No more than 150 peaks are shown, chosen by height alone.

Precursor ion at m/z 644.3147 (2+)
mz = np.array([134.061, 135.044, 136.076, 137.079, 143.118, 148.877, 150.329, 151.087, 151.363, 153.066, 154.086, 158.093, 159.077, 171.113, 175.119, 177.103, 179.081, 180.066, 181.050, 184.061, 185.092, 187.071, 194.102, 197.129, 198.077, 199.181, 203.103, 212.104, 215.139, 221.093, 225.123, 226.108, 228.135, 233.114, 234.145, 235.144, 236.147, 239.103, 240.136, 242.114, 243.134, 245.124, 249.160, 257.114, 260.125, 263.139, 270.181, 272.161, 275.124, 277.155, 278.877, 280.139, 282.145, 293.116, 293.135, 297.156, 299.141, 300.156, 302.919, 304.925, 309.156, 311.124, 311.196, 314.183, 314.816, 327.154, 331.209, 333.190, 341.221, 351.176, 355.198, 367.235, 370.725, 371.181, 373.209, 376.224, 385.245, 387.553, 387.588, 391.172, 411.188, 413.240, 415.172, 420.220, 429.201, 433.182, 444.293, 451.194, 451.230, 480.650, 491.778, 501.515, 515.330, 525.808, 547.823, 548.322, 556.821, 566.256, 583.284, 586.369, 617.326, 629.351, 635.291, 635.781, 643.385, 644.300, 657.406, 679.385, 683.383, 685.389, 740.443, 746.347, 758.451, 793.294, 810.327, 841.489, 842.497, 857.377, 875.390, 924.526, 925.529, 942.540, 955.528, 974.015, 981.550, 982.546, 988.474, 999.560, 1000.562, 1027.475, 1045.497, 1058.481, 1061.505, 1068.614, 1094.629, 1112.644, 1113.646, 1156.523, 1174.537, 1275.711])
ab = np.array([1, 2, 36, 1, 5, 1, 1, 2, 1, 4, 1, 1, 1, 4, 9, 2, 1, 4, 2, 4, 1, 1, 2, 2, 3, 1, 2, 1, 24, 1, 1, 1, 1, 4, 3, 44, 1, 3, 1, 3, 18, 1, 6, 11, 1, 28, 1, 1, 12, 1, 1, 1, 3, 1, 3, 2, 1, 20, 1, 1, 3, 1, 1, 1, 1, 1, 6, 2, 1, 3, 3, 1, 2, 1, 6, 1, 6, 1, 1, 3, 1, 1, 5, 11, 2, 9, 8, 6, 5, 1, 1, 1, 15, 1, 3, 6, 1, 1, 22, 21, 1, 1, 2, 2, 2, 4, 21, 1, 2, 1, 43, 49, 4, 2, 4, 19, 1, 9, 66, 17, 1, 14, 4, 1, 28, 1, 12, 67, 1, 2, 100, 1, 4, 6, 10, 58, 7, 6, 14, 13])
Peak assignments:
* 175.119 = y1
* 333.190 = y3
* 420.220 = y4
* 583.284 = y5
* 746.347 = y6
* 875.390 = y7
* 988.474 = y8
* 1045.497 = y9
* 1174.537 = y10
* 243.134 = b2
* 300.156 = b3
* 413.240 = b4
* 158.093 = y1-17
* 245.124 = y2-17
* 566.256 = y5-17
* 857.377 = y7-18
* 1156.523 = y10-18
* 225.123 = b2-18
* 282.145 = b3-18
* 215.139 = a2
* 272.161 = a3
* 385.245 = a4
* 143.118 = int. GL-28
* 159.077 = int. SA
* 171.113 = int. GL
* 187.071 = int. EG
* 293.116 = int. EY
* 429.201 = int. EGLE
* 136.076 = Y immonium
* 137.079 = Y immonium iso1
Peptide call: LEGLEYYSASR, 0.99
PTMs: none
Error: +0.4 ppm
Bond coverage: 9 of 10
From protein: Uncharacterized protein (FUT82_07795, A0A0B7GPS7)
Location: 117-127
Order taken from the database: A9-S10

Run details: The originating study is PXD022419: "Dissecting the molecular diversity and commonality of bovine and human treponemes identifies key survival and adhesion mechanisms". Experimental condition: organism: Treponema phagedenis; material: cell pellet. Digestion protease: trypsin. Acquired on Q Exactive.